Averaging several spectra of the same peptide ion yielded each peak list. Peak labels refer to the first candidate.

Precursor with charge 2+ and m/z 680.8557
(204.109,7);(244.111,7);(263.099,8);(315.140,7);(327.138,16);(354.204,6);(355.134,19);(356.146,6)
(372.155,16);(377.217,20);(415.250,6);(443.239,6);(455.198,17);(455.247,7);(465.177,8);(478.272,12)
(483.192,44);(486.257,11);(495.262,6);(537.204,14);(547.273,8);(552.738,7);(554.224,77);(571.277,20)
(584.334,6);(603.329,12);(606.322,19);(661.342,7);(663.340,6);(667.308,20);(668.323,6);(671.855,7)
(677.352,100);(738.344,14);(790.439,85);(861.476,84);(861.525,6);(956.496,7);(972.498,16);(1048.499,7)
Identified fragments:
315.14	int. WQ
355.13	b3-NH3
372.16	b3
377.22	y3
478.27	y4
483.19	b4-NH3
486.26	y9-H2O 2+
495.26	y9 2+
554.22	b5-NH3
571.28	b5
606.32	y5
667.31	b6-NH3
668.32	b6-NH3 13C
671.86	precursor-H2O 2+
677.35	y6
738.34	b7-NH3
790.44	y7
861.48	y8
972.50	y9-NH3
Candidate sequences:
1. QGWQALAQTVMK, 99%
Modifications: none
Share of listed intensity explained: 77%
Bonds covered: 7 of 11
Stretches of unproven order: Q1-W3, V10-K12

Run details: The sample was sourced from Zea mays. Ions fragmented via CID.